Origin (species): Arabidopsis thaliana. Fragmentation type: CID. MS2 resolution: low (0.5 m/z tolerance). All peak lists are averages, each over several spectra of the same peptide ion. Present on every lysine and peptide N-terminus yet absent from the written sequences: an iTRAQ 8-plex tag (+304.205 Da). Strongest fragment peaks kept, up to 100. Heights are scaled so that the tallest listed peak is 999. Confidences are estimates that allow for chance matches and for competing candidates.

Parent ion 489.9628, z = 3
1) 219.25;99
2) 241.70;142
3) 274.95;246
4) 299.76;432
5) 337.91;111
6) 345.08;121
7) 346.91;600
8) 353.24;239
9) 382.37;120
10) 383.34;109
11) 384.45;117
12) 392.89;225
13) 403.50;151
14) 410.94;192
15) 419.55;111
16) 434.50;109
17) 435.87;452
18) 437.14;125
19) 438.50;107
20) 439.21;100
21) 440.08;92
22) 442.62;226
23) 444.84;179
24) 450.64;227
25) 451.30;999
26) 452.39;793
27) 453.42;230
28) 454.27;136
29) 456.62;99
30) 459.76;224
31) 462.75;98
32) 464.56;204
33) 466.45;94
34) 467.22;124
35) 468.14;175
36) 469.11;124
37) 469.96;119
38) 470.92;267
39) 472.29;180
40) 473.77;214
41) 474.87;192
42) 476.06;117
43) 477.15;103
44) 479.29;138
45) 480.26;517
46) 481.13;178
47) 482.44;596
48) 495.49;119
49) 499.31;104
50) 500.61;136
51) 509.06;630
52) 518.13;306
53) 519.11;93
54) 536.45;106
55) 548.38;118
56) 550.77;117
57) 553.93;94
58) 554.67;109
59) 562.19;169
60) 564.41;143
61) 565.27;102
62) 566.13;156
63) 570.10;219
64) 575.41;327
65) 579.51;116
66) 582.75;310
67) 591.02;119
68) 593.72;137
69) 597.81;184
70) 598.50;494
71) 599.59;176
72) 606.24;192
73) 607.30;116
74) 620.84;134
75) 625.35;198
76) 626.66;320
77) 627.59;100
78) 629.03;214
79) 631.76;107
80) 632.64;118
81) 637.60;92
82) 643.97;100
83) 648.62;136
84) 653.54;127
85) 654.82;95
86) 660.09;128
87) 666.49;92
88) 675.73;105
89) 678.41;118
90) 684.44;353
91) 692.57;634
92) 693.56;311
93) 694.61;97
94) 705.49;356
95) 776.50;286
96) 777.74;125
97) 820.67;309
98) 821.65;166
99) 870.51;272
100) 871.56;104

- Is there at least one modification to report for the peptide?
  None to report.

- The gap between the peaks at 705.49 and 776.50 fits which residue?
  A difference of 71.01 is observed; it matches alanine (A), residue mass 71.04.

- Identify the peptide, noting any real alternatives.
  {"FPVGAPIHGIR": "high"}

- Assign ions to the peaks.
  346.91: y6²⁺; 382.37: y7²⁺; 410.94: y8²⁺; 482.44: y4; 509.06: y10²⁺; 591.02: b9²⁺; 692.57: y6; 693.56: y6 isotope; 705.49: b4; 776.50: b5; 820.67: y8; 821.65: y8 isotope